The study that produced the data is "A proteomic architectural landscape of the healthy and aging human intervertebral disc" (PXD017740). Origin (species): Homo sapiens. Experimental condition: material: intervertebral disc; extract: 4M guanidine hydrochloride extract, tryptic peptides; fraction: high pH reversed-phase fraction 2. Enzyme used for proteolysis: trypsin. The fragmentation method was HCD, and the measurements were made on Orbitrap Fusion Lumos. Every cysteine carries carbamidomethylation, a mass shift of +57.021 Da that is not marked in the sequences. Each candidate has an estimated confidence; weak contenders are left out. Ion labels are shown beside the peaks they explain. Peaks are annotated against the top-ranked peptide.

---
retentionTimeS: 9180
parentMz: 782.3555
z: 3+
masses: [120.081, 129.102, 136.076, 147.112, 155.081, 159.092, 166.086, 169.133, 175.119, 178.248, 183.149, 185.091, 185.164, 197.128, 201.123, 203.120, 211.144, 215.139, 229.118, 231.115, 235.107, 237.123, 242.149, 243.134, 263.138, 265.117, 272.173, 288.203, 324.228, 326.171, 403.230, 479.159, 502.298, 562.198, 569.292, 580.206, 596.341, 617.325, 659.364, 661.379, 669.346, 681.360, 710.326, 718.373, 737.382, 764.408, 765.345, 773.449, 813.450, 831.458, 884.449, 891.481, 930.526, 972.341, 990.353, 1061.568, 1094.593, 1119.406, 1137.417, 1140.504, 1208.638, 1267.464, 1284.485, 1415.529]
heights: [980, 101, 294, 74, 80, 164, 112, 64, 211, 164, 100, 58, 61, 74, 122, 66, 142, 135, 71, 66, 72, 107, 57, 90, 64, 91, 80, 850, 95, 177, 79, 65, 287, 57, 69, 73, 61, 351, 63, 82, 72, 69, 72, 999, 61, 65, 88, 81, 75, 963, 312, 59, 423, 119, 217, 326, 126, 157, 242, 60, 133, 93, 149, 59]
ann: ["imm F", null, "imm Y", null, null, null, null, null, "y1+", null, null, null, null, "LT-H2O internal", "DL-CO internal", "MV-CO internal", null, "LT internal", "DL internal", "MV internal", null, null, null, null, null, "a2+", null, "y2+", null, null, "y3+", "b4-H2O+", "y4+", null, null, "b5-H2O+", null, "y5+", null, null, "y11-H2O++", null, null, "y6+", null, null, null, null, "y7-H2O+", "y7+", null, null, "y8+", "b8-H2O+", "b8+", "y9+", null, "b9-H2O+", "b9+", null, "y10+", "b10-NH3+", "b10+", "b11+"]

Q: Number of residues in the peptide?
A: 19 residues long.

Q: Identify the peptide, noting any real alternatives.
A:
* EYGM[+15.9949]TYNDFFMVLTDVDLR (confidence 0.99)